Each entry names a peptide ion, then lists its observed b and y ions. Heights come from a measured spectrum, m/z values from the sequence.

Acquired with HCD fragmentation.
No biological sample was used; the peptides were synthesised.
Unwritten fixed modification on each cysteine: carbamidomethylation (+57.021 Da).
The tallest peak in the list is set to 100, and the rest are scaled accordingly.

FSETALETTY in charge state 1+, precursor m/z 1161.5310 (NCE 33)
182.081 | 26% y1; 235.108 | 76% b2; 283.129 | 52% y2;
364.150 | 49% b3; 384.177 | 18% y3; 465.198 | 59% b4;
536.235 | 100% b5; 649.319 | 36% b6; 778.362 | 16% b7

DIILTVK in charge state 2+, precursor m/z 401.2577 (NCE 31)
147.113 | 39% y1; 229.118 | 33% b2; 246.181 | 41% y2;
287.202 | 1% y5²⁺; 342.202 | 3% b3; 347.229 | 58% y3;
460.313 | 49% y4; 573.397 | 100% y5; 686.481 | 1% y6

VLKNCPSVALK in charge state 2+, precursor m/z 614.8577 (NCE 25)
147.113 | 12% y1; 213.160 | 11% b2; 260.197 | 7% y2;
331.234 | 7% y3; 341.255 | 5% b3; 455.298 | 9% b4;
485.263 | 4% b9²⁺; 508.781 | 100% y9²⁺; 541.805 | 2% b10²⁺;
565.324 | 38% y10²⁺; 614.387 | 18% y6; 774.418 | 17% y7;
799.413 | 2% b7; 888.461 | 55% y8; 898.482 | 5% b8;
969.519 | 6% b9; 1016.556 | 31% y9; 1082.603 | 8% b10

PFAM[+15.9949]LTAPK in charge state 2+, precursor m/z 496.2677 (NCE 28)
147.113 | 11% y1; 244.166 | 82% y2; 245.128 | 59% b2;
315.203 | 18% y3; 316.166 | 18% b3; 374.207 | 2% y7²⁺;
416.250 | 11% y4; 447.741 | 11% y8²⁺; 463.201 | 13% b4;
529.334 | 10% y5; 576.285 | 10% b5; 676.370 | 16% y6;
677.333 | 11% b6; 747.407 | 100% y7; 845.423 | 2% b8;
894.475 | 61% y8

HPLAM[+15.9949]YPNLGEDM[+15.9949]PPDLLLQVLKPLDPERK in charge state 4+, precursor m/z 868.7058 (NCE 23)
147.113 | 7% y1; 235.119 | 4% b2; 427.740 | 4% y7²⁺;
470.721 | 8% b8²⁺; 527.263 | 18% b9²⁺; 529.309 | 22% y4;
555.774 | 6% b10²⁺; 566.276 | 6% b5; 620.295 | 3% b11²⁺;
657.726 | 41% y17³⁺; 677.808 | 17% b12²⁺; 706.738 | 8% y18³⁺;
729.339 | 22% b6; 745.080 | 3% y19³⁺; 751.326 | 11% b13²⁺;
757.420 | 3% y6; 826.392 | 5% b7; 831.519 | 3% y14²⁺;
854.473 | 11% y7; 915.161 | 7% y24³⁺; 937.559 | 21% y16²⁺;
940.435 | 25% b8; 986.086 | 100% y17²⁺; 1018.528 | 3% y26³⁺;
1053.519 | 15% b9; 1059.603 | 13% y18²⁺; 1110.540 | 9% b10;
1117.117 | 16% y19²⁺; 1181.638 | 8% y20²⁺; 1210.149 | 15% y21²⁺;
1239.583 | 6% b11; 1354.610 | 4% b12; 1501.645 | 11% b13

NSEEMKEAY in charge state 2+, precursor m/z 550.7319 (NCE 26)
182.081 | 100% y1; 202.082 | 67% b2; 253.118 | 31% y2;
331.125 | 24% b3; 382.161 | 3% y3; 424.676 | 9% b7²⁺;
450.194 | 1% y7²⁺; 460.167 | 17% b4; 493.710 | 15% y8²⁺;
510.256 | 28% y4; 591.208 | 8% b5; 641.296 | 49% y5;
719.303 | 6% b6; 770.339 | 75% y6; 848.345 | 30% b7;
899.382 | 84% y7; 919.383 | 59% b8; 986.414 | 16% y8

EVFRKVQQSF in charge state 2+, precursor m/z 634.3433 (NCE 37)
166.086 | 95% y1; 229.118 | 36% b2; 253.118 | 67% y2;
381.177 | 10% y3; 508.288 | 13% b8²⁺; 520.288 | 16% y8²⁺;
532.288 | 48% b4; 551.804 | 21% b9²⁺; 660.383 | 97% b5;
759.451 | 78% b6; 887.510 | 100% b7; 892.500 | 22% y7;
1015.568 | 24% b8; 1039.568 | 60% y8

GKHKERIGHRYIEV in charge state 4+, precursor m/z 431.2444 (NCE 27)
118.086 | 14% y1; 186.124 | 8% b2; 348.533 | 2% b9³⁺;
368.714 | 1% b6²⁺; 400.567 | 5% b10³⁺; 454.922 | 13% b11³⁺;
492.616 | 23% b12³⁺; 512.951 | 15% y12³⁺; 535.630 | 100% b13³⁺;
700.394 | 2% y11²⁺

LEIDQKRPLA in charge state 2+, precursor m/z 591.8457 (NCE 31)
243.134 | 100% b2; 300.192 | 21% y3; 356.727 | 18% y6²⁺;
414.240 | 20% y7²⁺; 456.293 | 29% y4; 470.782 | 75% y8²⁺;
535.304 | 39% y9²⁺; 547.322 | 9% b9²⁺; 584.388 | 22% y5;
712.446 | 51% y6; 827.473 | 86% y7; 883.500 | 27% b7;
940.557 | 90% y8; 1069.600 | 13% y9

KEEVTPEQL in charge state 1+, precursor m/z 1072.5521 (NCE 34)
132.102 | 1% y1; 258.145 | 14% b2; 260.160 | 27% y2;
387.187 | 15% b3; 389.203 | 5% y3; 486.256 | 97% y4;
587.304 | 100% y5; 684.356 | 3% b6; 686.372 | 1% y6;
813.399 | 10% b7; 815.415 | 1% y7; 941.457 | 8% b8

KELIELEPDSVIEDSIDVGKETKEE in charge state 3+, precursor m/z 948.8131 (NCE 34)
148.060 | 12% y1; 258.145 | 21% b2; 277.103 | 5% y2;
371.229 | 24% b3; 405.198 | 23% y3; 410.706 | 7% y7²⁺;
428.245 | 5% b7²⁺; 460.240 | 8% y8²⁺; 484.313 | 25% b4;
506.246 | 16% y4; 517.754 | 5% y9²⁺; 577.801 | 7% b10²⁺;
613.356 | 31% b5; 617.812 | 8% y11²⁺; 635.288 | 17% y5;
675.325 | 7% y12²⁺; 726.440 | 30% b6; 763.383 | 17% y6;
796.388 | 5% y14²⁺; 820.405 | 62% y7; 855.482 | 100% b7;
889.439 | 5% y16²⁺; 919.473 | 30% y8; 995.479 | 22% y18²⁺;
1034.500 | 34% y9; 1067.562 | 15% b9; 1147.584 | 9% y10;
1154.594 | 31% b10; 1234.616 | 14% y11; 1253.662 | 41% b11;
1349.643 | 17% y12; 1366.746 | 9% b12; 1478.686 | 9% y13